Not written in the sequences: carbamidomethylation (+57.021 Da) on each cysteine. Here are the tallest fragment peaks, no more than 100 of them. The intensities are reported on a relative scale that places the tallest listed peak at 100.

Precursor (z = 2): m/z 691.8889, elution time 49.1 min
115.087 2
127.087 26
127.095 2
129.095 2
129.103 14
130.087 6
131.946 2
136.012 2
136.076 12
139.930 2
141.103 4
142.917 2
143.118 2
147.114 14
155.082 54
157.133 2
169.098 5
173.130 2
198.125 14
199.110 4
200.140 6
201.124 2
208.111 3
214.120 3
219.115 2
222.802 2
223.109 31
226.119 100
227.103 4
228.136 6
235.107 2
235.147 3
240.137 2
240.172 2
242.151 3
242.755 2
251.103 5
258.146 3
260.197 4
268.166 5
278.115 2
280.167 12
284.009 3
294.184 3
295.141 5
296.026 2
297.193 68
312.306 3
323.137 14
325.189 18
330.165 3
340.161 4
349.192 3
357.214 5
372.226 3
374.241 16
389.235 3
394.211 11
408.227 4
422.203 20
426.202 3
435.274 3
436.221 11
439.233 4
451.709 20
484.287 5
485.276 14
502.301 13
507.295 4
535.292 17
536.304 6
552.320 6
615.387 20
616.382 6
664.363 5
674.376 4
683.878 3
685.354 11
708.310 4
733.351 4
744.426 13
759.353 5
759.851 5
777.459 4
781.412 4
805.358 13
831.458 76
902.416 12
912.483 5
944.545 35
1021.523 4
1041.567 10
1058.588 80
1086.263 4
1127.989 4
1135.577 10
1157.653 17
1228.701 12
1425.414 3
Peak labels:
y(1)	147.114
y(2)	260.197
y(3)	374.241
y(4)	502.301
y(5)	615.387
y(6)	744.426
y(7)	831.458
y(8)	944.545
y(9)	1058.588
y(10)	1157.653
y(11)	1228.701
b(2)	155.082
b(3)	226.119
b(4)	325.189
b(5)	439.233
b(6)	552.320
y(1)-H2O	129.103
y(1)-NH3	130.087
y(3)-NH3	357.214
y(4)-H2O	484.287
y(4)-NH3	485.276
y(9)-NH3	1041.567
b(3)-H2O	208.111
b(5)-NH3	422.203
b(6)-NH3	535.292
a(2)	127.087
a(3)	198.125
a(4)	297.193
int. PA-CO	141.103
int. PA	169.098
int. LS-CO	173.130
int. NL-CO	200.140
int. LS	201.124
int. VN	214.120
int. NL	228.136
int. IQ	242.151
int. PAV	268.166
int. LSE	330.165
Best hit: GPAVNLSEIQNIK (prob. 99%)
Formula: C60H103N17O20
Intensity explained: 70%
Bond coverage: 11 of 12
Protein match: Small muscular protein (SMPX, Q9UHP9)
Species: Homo sapiens
Stretches of unproven order: G1-P2

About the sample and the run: This sample is of Homo sapiens origin. The experiment used HCD for fragmentation.